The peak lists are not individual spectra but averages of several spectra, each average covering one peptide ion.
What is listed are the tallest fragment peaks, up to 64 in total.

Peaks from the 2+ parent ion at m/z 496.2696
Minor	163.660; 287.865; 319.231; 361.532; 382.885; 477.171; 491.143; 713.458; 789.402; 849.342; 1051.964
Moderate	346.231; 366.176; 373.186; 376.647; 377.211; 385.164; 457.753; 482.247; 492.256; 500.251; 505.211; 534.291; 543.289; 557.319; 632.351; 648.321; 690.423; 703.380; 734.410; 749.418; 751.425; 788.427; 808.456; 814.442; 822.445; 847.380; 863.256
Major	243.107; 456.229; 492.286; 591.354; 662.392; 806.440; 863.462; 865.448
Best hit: GAGGSAVFVAR
Estimated probability: 99%
Alternatives: nothing close
PTMs: none; Molecular formula: C43H70N14O13; Calculated monoisotopic mass: 990.5247 Da; Residues whose order the peaks leave open: G1-A2, F8-R11
Ion assignments:
b4: 243.107
y4: 492.286
y5: 591.354
y6: 662.392
y7: 749.418
y8-H2O: 788.427
y8: 806.440
y9: 863.462

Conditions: The sample was obtained from Zea mays. Fragmentation used: CID.